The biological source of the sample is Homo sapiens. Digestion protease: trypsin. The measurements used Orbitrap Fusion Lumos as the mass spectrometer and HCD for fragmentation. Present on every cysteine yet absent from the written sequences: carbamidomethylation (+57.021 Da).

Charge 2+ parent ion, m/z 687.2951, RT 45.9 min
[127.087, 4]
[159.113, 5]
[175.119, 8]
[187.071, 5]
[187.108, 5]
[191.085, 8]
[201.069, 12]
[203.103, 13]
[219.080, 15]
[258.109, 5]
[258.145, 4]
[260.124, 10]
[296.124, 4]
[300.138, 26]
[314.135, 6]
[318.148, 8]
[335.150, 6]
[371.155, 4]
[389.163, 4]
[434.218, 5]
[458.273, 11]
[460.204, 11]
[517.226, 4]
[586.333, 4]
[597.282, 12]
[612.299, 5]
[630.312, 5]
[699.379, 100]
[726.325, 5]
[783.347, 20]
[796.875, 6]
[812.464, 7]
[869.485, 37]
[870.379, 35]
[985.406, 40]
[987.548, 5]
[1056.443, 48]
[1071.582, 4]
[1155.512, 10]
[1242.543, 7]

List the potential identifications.
MSVADSGEYVCR
Chance of being right: 99%

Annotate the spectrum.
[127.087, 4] n/a
[159.113, 5] SV-CO internal
[175.119, 8] y1
[187.071, 5] AD internal
[187.108, 5] SV internal
[191.085, 8] a2
[201.069, 12] b2-H2O
[203.103, 13] n/a
[219.080, 15] b2
[258.109, 5] n/a
[258.145, 4] SVA internal
[260.124, 10] n/a
[296.124, 4] n/a
[300.138, 26] b3-H2O
[314.135, 6] n/a
[318.148, 8] b3
[335.150, 6] y2
[371.155, 4] n/a
[389.163, 4] n/a
[434.218, 5] y3
[458.273, 11] n/a
[460.204, 11] n/a
[517.226, 4] n/a
[586.333, 4] n/a
[597.282, 12] y4
[612.299, 5] n/a
[630.312, 5] n/a
[699.379, 100] n/a
[726.325, 5] y5
[783.347, 20] y6
[796.875, 6] n/a
[812.464, 7] n/a
[869.485, 37] n/a
[870.379, 35] y7
[985.406, 40] y8
[987.548, 5] n/a
[1056.443, 48] y9
[1071.582, 4] n/a
[1155.512, 10] y10
[1242.543, 7] y11

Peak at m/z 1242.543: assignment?
The peak at m/z 1242.543 is assigned to y11, which represents the last 11 residues (SVADSGEYVCR), charge 1+.

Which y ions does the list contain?
y1, y2, y3, y4, y5, y6, y7, y8, y9, y10 and y11.